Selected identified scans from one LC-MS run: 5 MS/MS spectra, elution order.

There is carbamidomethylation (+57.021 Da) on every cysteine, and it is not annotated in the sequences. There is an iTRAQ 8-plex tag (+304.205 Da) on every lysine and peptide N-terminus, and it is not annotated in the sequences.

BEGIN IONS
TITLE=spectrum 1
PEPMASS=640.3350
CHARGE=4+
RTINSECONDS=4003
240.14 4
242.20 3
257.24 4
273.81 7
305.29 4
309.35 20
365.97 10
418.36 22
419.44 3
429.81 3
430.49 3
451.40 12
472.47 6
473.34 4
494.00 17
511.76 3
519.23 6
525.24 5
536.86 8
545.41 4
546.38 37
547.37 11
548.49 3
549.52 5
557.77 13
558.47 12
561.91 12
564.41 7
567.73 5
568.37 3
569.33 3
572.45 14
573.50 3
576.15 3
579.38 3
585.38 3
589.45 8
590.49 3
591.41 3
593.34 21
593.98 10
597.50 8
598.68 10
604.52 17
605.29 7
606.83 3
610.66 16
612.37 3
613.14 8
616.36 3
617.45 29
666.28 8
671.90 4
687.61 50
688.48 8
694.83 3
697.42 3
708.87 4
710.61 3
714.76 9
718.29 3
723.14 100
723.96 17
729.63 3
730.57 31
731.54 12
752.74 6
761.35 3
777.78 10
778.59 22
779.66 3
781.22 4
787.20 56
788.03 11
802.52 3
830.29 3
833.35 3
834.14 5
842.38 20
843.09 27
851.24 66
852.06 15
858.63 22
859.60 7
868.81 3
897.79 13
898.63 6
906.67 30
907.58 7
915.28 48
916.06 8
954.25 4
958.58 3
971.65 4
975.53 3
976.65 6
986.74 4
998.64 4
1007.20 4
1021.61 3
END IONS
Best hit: IQALQQQADDAEDRAQGLQR (prob. 99%)
Calculated mass: 2557.3151 Da
Source protein: Tropomyosin alpha-4 chain (Tpm4, P09495)
Location: 14-33
Residues the ladder does not order: A11-R20
Interpreted peaks:
572.45 y10++
687.61 y12++ +DD
723.14 y13++ +A
787.20 y14++ +Q
851.24 y15++ +Q
915.28 y16++ +Q
610.66 y16+++
418.36 b1 +I
546.38 b2 +Q
617.45 b3 +A
730.57 b4 +L
365.97 b4++
858.63 b5 +Q
986.74 b6 +Q
494.00 b6++
589.45 a3
419.44 b1 isotope
547.37 b2 isotope
731.54 b4 isotope
859.60 b5 isotope

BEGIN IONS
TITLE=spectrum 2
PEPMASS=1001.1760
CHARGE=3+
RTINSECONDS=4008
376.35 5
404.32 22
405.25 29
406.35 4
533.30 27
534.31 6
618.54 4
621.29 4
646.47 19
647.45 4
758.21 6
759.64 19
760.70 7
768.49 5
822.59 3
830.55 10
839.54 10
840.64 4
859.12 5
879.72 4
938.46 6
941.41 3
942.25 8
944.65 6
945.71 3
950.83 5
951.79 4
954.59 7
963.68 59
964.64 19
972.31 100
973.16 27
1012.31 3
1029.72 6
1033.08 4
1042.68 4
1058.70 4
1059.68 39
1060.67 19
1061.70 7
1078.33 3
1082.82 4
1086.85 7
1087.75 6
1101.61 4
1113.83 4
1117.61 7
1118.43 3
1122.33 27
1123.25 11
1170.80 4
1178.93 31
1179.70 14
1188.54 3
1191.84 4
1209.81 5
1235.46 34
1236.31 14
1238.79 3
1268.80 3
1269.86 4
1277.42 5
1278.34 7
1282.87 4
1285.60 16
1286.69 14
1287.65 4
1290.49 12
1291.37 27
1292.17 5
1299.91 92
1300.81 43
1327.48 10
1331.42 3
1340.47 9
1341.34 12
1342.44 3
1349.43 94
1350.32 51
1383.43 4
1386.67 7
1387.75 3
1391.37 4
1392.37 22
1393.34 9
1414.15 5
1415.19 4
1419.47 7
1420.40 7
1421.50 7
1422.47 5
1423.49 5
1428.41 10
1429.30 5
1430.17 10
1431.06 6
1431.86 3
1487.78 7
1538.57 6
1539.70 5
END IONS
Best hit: VEIIANDQGNRTTPSYVAFTDTER (prob. 99%)
Calculated mass: 3000.5095 Da
Residues the ladder does not order: Q8-R11, T20-D21, E23-R24
Interpreted peaks:
405.25 y3 +TER
621.29 y5 +TD
768.49 y6 +F
839.54 y7 +A
938.46 y8 +V
1101.61 y9 +Y
1188.54 y10 +S
1285.60 y11 +P
1386.67 y12 +T
1487.78 y13 +T
972.31 y17++
1122.33 y20++ +AND
1178.93 y21++ +I
1235.46 y22++ +I
1299.91 y23++ +E
404.32 b1 +V
533.30 b2 +E
646.47 b3 +I
759.64 b4 +I
830.55 b5 +A
944.65 b6 +N
1059.68 b7 +D
859.12 b13++
1117.61 b18++
1349.43 b22++
376.35 a1
618.54 a3
406.35 y3 isotope
534.31 b2 isotope
647.45 b3 isotope
760.70 b4 isotope
840.64 y7 isotope
945.71 b6 isotope
1060.67 b7 isotope
1286.69 y11 isotope
1387.75 y12 isotope

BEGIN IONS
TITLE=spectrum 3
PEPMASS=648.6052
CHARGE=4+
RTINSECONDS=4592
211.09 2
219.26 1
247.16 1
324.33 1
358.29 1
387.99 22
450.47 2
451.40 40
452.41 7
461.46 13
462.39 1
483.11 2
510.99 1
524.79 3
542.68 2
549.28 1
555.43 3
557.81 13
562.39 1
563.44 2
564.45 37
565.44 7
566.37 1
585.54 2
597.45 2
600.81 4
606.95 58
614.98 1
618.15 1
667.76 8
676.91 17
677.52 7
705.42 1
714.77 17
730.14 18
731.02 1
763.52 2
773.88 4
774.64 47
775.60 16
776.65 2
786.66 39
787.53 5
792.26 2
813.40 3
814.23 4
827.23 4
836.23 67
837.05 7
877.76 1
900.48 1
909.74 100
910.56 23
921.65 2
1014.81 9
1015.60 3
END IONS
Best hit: EDRFQEFSDIVM[Oxidation]PLIK (prob. 99%)
Calculated mass: 2590.3926 Da
Source protein: Ecm29 proteasome adaptor and scaffold (Ecpas, A0A8I6A123)
Location: 1687-1702
Residues the ladder does not order: E1-E6, F7-D9, P13-L14
Interpreted peaks:
451.40 y1 +K
564.45 y2 +I
774.64 y4 +PL
387.99 y4++
461.46 y5++ +M[Oxidation]
555.43 b6++
730.14 b9++ +FSD
786.66 b10++ +I
836.23 b11++ +V
909.74 b12++ +M[Oxidation]
1014.81 b14++ +PL
452.41 y1 isotope
565.44 y2 isotope
775.60 y4 isotope

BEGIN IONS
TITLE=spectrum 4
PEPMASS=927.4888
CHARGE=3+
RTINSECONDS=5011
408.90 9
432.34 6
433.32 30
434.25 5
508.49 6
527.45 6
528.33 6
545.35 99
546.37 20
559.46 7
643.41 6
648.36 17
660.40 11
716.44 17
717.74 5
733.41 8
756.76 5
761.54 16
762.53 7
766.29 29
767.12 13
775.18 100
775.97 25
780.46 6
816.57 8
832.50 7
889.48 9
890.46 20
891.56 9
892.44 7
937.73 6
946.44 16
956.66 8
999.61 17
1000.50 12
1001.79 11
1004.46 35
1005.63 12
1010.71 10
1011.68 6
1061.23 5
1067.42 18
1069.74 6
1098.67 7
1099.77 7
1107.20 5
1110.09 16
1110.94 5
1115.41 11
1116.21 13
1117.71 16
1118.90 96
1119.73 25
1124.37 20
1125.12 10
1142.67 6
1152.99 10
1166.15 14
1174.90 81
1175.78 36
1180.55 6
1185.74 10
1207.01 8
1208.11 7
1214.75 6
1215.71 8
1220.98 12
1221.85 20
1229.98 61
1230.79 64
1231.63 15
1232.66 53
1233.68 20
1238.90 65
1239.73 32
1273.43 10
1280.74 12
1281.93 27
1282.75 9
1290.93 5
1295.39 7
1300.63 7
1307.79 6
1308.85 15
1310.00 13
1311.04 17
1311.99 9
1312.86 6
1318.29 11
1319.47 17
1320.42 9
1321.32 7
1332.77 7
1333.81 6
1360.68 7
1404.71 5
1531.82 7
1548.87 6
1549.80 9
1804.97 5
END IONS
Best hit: QTNLENLDQAFSVAERDLGVTR (prob. 99%)
Calculated mass: 2779.4407 Da
Source protein: Plectin (Plec, P30427)
Location: 356-377
Residues the ladder does not order: F11-E15, G19-R22
Interpreted peaks:
432.34 y4
545.35 y5 +L
660.40 y6 +D
816.57 y7 +R
408.90 y7++
1548.87 y14
775.18 y14++
832.50 y15++ +D
946.44 y17++ +NL
1010.71 y18++ +E
1067.42 y19++ +L
1124.37 y20++ +N
1174.90 y21++ +T
433.32 b1 +Q
648.36 b3 +TN
761.54 b4 +L
890.46 b5 +E
1004.46 b6 +N
1117.71 b7 +L
1232.66 b8 +D
1360.68 b9 +Q
716.44 b10++ +A
1061.23 b16++
1118.90 b17++ +D
528.33 y5-NH3
643.41 y6-NH3
999.61 y9-NH3
1098.67 y10-NH3
1531.82 y14-NH3
1215.71 b8-NH3
434.25 b1 isotope
546.37 y5 isotope
762.53 b4 isotope
891.56 b5 isotope
1000.50 y9-NH3 isotope
1005.63 b6 isotope
1233.68 b8 isotope

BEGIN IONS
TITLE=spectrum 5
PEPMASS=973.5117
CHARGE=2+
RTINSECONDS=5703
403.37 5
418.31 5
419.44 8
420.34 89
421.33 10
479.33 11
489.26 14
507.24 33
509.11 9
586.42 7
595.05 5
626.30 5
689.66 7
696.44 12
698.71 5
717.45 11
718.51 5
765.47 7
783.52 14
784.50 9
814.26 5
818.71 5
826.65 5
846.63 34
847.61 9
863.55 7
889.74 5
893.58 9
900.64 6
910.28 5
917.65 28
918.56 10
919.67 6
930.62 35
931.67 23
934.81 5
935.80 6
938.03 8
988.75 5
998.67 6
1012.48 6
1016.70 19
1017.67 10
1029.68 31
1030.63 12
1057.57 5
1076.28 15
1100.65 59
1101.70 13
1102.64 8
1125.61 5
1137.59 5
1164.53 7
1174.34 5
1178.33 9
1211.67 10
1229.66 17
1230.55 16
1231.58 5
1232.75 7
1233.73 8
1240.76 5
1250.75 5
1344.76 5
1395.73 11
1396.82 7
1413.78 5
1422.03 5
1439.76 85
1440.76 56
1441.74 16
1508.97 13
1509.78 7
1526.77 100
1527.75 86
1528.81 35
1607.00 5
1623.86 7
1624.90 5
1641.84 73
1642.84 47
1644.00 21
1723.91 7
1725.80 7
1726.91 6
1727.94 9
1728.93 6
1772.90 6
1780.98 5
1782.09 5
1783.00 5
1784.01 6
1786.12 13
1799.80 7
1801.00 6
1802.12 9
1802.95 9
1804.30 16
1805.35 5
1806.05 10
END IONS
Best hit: DSPIEAVFSYLTGSR (prob. 99%)
Calculated mass: 1945.0100 Da
Source protein: Nuclear pore complex protein Nup98-Nup96 (Nup98, P49793)
Location: 1327-1341
Residues the ladder does not order: P3-I4, L11-R15
Interpreted peaks:
696.44 y6
783.52 y7 +S
930.62 y8 +F
1029.68 y9 +V
1100.65 y10 +A
1229.66 y11 +E
1439.76 y13 +PI
1526.77 y14 +S
507.24 b2 +DS
717.45 b4 +PI
846.63 b5 +E
917.65 b6 +A
1016.70 b7 +V
1250.75 b9 +FS
1413.78 b10 +Y
403.37 y4-NH3
765.47 y7-H2O
1211.67 y11-H2O
489.26 b2-H2O
586.42 b3-H2O
998.67 b7-H2O
1232.75 b9-H2O
1395.73 b10-H2O
479.33 a2
889.74 a6
988.75 a7
420.34 y4 or b1
1508.97 b11-H2O or y14-H2O
718.51 b4 isotope
784.50 y7 isotope
847.61 b5 isotope
918.56 b6 isotope
931.67 y8 isotope
1017.67 b7 isotope
1030.63 y9 isotope
1101.70 y10 isotope
1230.55 y11 isotope
1396.82 b10-H2O isotope
1440.76 y13 isotope
1527.75 y14 isotope

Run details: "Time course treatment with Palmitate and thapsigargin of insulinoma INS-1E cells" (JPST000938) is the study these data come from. The sample material stems from Rattus rattus. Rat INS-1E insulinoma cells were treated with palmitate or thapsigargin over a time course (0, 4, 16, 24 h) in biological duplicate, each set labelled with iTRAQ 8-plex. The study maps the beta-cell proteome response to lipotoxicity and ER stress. The sample: material: INS-1E insulinoma cells; strain: INS-1E. Proteolysis was carried out with trypsin. Fragmentation: CID; instrument: LTQ Orbitrap Velos. Expect fragment mass errors of up to 0.5 m/z.